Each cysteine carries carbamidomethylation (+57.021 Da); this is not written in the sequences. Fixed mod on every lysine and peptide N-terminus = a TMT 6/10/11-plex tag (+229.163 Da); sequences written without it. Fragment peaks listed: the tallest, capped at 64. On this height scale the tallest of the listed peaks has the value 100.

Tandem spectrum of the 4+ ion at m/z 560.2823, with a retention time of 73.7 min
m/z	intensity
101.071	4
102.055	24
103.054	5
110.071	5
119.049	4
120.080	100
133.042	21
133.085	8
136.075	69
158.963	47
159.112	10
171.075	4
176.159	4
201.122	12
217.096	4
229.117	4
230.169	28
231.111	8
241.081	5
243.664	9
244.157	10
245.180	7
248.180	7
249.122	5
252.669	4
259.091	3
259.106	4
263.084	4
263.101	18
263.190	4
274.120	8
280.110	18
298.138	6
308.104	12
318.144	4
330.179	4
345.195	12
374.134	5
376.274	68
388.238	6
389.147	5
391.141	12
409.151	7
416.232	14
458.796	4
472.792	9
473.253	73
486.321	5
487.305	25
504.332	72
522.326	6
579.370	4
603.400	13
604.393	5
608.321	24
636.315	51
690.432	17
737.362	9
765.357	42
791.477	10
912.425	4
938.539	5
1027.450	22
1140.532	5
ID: DAGYEFDICFTSVQK
Reliability: firm, 99%
Alternative assignments: n/a
Formula: C95[13C]8H154N20[15N]2O31S | Source protein: Phosphoglycerate mutase 1 (Pgam1, Q9DBJ1) | Location: 47-61 | Stretches of unproven order: none
Ions assigned: Imm-Q 101.071, Imm-E 102.055, Imm-F 120.080, Imm-C(cam) 133.042, Imm-Y 136.075, DI-CO internal 201.122, DI internal 229.117, whole tag 230.169, FT-H2O internal 231.111, y2-NH3++ 244.157, FT internal 249.122, y2++ 252.669, FD internal 263.101, IC internal 274.120, CF-CO internal 280.110, CF internal 308.104, b1 345.195, y1 376.274, a2 388.238, DIC internal 389.147, CFT-H2O internal 391.141, CFT internal 409.151, b2 416.232, b3 473.253, y2-H2O 486.321, y2-NH3 487.305, y2 504.332, y3 603.400, a4 608.321, b4 636.315, y4 690.432, a5 737.362, b5 765.357, y5 791.477, b6 912.425, y6 938.539, b7 1027.450, b8 1140.532

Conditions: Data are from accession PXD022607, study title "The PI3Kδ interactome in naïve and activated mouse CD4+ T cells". Origin (species): Mus musculus. Recorded for this sample: material: CD4+ T cell blasts; extract: streptavidin affinity purification; mixed: p110δ-AviTag vs control pull-down, unstimulated vs TCR-stimulated. Protease: trypsin. For these measurements the instrument was Q Exactive Plus and fragmentation was done by HCD.